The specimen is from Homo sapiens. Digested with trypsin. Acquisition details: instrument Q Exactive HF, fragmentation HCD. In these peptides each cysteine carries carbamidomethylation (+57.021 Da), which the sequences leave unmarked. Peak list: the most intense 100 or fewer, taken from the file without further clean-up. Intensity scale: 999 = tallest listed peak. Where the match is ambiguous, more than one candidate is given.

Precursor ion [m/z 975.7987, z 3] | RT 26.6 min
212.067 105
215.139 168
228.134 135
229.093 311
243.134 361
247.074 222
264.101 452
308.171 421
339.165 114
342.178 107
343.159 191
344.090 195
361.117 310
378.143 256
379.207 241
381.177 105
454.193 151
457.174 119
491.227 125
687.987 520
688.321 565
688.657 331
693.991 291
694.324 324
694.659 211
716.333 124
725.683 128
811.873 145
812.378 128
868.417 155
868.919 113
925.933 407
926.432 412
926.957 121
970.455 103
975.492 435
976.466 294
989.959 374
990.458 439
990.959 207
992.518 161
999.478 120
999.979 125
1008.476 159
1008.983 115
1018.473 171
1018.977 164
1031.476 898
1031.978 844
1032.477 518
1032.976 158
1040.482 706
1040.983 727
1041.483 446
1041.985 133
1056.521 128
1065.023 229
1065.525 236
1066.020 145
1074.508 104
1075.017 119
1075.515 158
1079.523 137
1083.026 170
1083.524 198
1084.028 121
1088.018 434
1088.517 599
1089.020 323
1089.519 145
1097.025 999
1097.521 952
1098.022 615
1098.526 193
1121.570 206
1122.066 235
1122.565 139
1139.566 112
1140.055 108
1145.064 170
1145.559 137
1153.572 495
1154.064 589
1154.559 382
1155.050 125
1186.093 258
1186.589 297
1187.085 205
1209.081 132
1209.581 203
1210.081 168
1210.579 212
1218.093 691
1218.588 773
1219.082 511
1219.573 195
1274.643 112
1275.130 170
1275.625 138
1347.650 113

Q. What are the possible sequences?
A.
1. VAHAKEENLSMHQM[Oxidation]LDQTLLELNNM	0.95

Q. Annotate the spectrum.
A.
215.14	TL internal
228.13	NL internal
229.09	NN internal
243.13	LE internal
247.07	y2-NH3
264.10	y2
308.17	b3
342.18	LNN internal
361.12	y3-NH3
378.14	y3
379.21	b4
491.23	y4
716.33	y6-NH3
811.87	b14 2+
812.38	b14 2+ isotope
868.42	b15 2+
868.92	b15 2+ isotope
925.93	b16 2+
926.43	b16 2+ isotope
989.96	b17 2+
990.46	b17 2+ isotope
990.96	b17 2+ 2nd isotope
992.52	b9
1031.48	b18-H2O 2+
1031.98	b18-H2O 2+ isotope
1032.48	b18-H2O 2+ 2nd isotope
1032.98	b18-H2O 2+ 3rd isotope
1040.48	b18 2+
1040.98	b18 2+ isotope
1041.48	b18 2+ 2nd isotope
1041.99	b18 2+ 3rd isotope
1088.02	b19-H2O 2+
1088.52	b19-H2O 2+ isotope
1089.02	b19-H2O 2+ 2nd isotope
1089.52	b19-H2O 2+ 3rd isotope
1097.03	b19 2+
1097.52	b19 2+ isotope
1098.02	b19 2+ 2nd isotope
1098.53	b19 2+ 3rd isotope
1145.06	b20-NH3 2+
1145.56	b20-NH3 2+ isotope
1153.57	b20 2+
1154.06	b20 2+ isotope
1154.56	b20 2+ 2nd isotope
1155.05	b20 2+ 3rd isotope
1209.08	b21-H2O 2+
1209.58	b21-H2O 2+ isotope
1210.08	b21-H2O 2+ 2nd isotope
1210.58	b21-H2O 2+ 3rd isotope
1218.09	b21 2+
1218.59	b21 2+ isotope
1219.08	b21 2+ 2nd isotope
1219.57	b21 2+ 3rd isotope
1274.64	b22 2+
1347.65	b12

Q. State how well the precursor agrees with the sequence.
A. Expected m/z 975.8016; deviation -3.0 ppm.

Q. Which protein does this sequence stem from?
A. Isoform 2 of Tropomyosin alpha-1 chain (TPM1, P09493-2), residues 204 to 228 (not unique: other genes encoding it, 1).

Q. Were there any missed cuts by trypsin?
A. The count is 1, after K5.

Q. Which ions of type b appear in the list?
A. b3, b4, b9, b12, b14, b15, b16, b17, b18, b19, b20, b21 and b22.